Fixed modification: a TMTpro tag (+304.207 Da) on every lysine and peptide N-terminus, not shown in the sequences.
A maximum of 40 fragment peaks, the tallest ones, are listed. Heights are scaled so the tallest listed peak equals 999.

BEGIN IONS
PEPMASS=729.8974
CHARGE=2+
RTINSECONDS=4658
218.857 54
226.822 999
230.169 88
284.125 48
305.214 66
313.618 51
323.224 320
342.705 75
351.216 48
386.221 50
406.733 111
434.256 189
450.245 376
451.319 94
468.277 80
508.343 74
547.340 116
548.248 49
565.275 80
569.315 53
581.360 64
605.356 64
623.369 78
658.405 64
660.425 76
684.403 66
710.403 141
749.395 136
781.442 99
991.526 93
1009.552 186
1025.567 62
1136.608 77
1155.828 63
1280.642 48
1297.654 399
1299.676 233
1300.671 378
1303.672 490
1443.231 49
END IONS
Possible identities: {"YLEALDFQR": "99%"}
Modifications: only the fixed ones
Theoretical neutral mass: 1457.7839 Da
Error: -2.5 ppm
Matched intensity: 23%
Bonds covered: 6 of 8
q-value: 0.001
Neutral mass: 1457.780 Da
Cleavage: one end was not made by the enzyme
Order not fixed by the main ion series: F7-R9
Labelled peaks: 305.21: intact tag, 450.25: y3, 468.28: b1, 548.25: y4-NH3, 565.28: y4, 581.36: b2, 710.40: b3, 749.40: y6, 781.44: b4, 991.53: y8, 1009.55: b6

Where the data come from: The proteins were cleaved with trypsin. Recorded on Orbitrap Fusion Lumos.